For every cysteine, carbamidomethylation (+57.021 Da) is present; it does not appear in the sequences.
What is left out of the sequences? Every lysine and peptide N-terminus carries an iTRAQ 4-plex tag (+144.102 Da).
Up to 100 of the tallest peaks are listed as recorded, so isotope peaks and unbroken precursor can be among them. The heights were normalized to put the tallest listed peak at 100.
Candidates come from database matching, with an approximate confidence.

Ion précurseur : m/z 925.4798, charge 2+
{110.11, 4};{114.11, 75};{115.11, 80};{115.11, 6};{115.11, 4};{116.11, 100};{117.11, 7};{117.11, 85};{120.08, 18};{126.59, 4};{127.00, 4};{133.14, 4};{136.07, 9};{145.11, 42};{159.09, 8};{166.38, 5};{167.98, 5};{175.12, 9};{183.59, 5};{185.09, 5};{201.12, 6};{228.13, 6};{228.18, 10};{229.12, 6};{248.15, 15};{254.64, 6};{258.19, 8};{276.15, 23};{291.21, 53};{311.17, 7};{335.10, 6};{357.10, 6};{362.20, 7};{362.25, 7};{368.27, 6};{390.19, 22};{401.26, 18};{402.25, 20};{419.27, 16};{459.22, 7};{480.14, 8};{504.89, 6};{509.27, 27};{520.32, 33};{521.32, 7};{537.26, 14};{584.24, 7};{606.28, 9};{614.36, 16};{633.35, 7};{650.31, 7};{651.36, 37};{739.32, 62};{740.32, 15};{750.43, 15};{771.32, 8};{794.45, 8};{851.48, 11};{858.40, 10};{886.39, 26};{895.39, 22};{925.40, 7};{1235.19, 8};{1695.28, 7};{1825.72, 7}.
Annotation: 114.11 -> reporter ion, 115.11 -> reporter ion, 115.11 -> reporter ion, 115.11 -> reporter ion, 116.11 -> reporter ion, 117.11 -> reporter ion, 117.11 -> reporter ion, 120.08 -> imm. F, 145.11 -> cleaved tag, 201.12 -> int TV, 248.15 -> a(1), 276.15 -> b(1), 291.21 -> y(1), 390.19 -> b(2), 401.26 -> y(2)-18, 402.25 -> y(2)-17, 419.27 -> y(2), 509.27 -> a(3), 520.32 -> y(3), 537.26 -> b(3), 606.28 -> b(4)-18, 633.35 -> y(4)-18, 651.36 -> y(4), 739.32 -> b(5), 740.32 -> b(5) M+1, 750.43 -> y(5), 851.48 -> y(6), 858.40 -> a(6), 886.39 -> b(6)
Peptide call: MNFSDFLTVMTQK [0.90]
Explained intensity: 77%; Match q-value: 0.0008; From protein: Centrin-2 (Cetn2, Q9R1K9); Residues: 84-96; Species: Mus musculus; Precursor neutral mass: 1848.945 Da; Order not shown by the fragments: S4-D5

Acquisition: The sample material stems from Mus musculus. Conditions of this sample: material: sperm; itraq mix: Cmtm4 knockout and wild type. Peptides were produced with trypsin as the protease. The peptides were measured on Q Exactive.